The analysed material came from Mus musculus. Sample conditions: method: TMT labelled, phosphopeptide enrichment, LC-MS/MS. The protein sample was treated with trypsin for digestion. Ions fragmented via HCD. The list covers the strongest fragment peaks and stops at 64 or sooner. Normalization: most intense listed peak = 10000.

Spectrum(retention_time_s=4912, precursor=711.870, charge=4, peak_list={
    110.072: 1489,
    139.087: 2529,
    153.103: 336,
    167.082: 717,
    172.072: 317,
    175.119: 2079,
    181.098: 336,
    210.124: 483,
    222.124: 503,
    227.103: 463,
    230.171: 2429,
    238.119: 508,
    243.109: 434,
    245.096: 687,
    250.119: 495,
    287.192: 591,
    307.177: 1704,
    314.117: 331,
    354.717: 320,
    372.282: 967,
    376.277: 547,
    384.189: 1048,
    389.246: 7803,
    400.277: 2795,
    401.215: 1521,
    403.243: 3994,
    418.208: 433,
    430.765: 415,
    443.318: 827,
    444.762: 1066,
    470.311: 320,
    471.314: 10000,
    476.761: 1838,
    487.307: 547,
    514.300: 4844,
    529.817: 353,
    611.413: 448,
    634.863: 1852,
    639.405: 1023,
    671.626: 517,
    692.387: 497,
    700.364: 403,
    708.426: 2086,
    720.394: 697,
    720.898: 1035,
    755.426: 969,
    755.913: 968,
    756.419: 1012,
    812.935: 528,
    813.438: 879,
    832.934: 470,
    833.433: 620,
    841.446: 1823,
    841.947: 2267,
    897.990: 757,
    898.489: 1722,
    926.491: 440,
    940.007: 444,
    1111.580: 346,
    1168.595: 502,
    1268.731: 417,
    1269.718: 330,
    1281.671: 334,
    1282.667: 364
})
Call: [TMT6plex]-GIAPAS[Phospho]PM[Oxidation]LGNAGNPNK[TMT6plex]ADIPER
Chance of being right: 0.99
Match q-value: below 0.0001
Measured neutral mass: 2843.451 Da
Ions assigned: 172.072 int GN; 175.119 y1; 227.103 int PE; 230.171 cleaved tag; 243.109 int GNA; 245.096 int PM[Oxidation]; 287.192 b1; 372.282 a2; 384.189 y3-NH3; 400.277 b2; 401.215 y3; 443.318 a3; 471.314 b3; 514.300 y4; 611.413 a5; 634.863 y9++; 639.405 b5; 700.364 y6; 708.426 b6-H3PO4; 720.394 y11++; 720.898 y11++ 13C; 755.426 int PNK[TMT6plex]AD; 755.913 y12++; 756.419 y12++ 13C; 812.935 y13++; 813.438 y13++ 13C; 832.934 y14-NH3++; 833.433 y14-NH3++ 13C; 841.446 y14++; 841.947 y14++ 13C; 897.990 y15++